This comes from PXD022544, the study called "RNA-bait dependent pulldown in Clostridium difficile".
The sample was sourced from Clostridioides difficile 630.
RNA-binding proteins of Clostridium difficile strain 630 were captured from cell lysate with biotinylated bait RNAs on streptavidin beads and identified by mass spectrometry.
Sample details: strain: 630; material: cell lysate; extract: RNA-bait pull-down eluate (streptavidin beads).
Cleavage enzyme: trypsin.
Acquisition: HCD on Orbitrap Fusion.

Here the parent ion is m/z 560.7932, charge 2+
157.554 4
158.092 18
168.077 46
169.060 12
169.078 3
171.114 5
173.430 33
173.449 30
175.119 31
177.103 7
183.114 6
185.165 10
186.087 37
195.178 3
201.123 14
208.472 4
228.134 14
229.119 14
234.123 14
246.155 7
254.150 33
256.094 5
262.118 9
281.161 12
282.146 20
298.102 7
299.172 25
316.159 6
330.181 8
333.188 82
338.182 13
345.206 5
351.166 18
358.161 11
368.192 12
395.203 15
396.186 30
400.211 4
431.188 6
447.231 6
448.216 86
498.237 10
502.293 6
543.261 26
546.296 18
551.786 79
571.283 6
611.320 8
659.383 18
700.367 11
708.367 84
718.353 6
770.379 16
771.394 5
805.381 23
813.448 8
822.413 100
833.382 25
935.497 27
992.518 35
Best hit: QGINFIDSAR (prob. 0.99)
Chemical formula: C48H77N15O16 | Calculated mass: 1119.5673 Da | Error: +4.1 ppm | Intensity explained: 72% | Backbone bonds with an ion: 8 of 9 | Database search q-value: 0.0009 | Taxon: Clostridioides difficile | Neutral mass: 1119.572 Da | Order taken from the database: F5-I6
Explained peaks: a2 = 158.092, b2-H2O = 168.077, b2-NH3 = 169.060, internal-GI = 171.114, y1 = 175.119, b2 = 186.087, internal-ID-CO = 201.123, internal-IN = 228.134, internal-ID = 229.119, internal-NF-CO = 234.123, y2 = 246.155, internal-NF = 262.118, b3-H2O = 281.161, b3-NH3 = 282.146, b3 = 299.172, y3-NH3 = 316.159, y3 = 333.188, b4-H2O = 395.203, b4-NH3 = 396.186, y4-NH3 = 431.188, y4 = 448.216, b5-NH3 = 543.261, precursor-H2O^2 = 551.786, y6 = 708.367, b7-H2O = 770.379, y7-NH3 = 805.381, y7 = 822.413, y8 = 935.497, y9 = 992.518